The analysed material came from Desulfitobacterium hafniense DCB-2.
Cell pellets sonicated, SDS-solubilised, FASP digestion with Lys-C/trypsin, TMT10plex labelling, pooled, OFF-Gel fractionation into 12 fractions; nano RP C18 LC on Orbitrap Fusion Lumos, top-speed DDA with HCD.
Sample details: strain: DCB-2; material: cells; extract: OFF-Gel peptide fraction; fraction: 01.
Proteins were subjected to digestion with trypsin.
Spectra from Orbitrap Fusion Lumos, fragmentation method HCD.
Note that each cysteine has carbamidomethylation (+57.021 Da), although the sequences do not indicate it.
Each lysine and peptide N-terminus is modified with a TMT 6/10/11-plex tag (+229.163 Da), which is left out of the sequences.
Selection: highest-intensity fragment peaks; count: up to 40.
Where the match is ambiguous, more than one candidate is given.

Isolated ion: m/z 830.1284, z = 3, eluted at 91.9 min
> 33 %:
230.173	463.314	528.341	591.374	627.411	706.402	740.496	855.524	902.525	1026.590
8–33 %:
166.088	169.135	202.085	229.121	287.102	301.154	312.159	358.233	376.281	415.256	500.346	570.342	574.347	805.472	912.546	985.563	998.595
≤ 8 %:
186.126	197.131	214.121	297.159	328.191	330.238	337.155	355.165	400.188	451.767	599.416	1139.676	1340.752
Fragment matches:
PV-CO internal	169.135
NV-CO internal	186.126
PV internal	197.131
SN internal	202.085
NV internal	214.121
LD internal	229.121
cleaved tag	230.173
DGN internal	287.102
SNV internal	301.154
PVD internal	312.159
VLD internal	328.191
a1	330.238
b1	358.233
y1	376.281
LDGN internal	400.188
b2	415.256
y6^2	451.767
y2	463.314
a3	500.346
b3	528.341
y3-NH3	574.347
y3	591.374
a4	599.416
b4	627.411
y4	706.402
b5	740.496
y5	805.472
b6	855.524
y6	902.525
b7	912.546
y7-CH4SO	985.563
a8	998.595
b8	1026.590
b9	1139.676
b11	1340.752
Sequence: QGIVLDGNLSNVM[+15.9949]PVDQSK (99%)
PTMs: oxidation on M13
Elemental formula: C101[13C]8H184N26[15N]2O35S
Theoretical neutral mass: 2487.3409 Da
Error: +9.0 ppm
Matched intensity: 95%
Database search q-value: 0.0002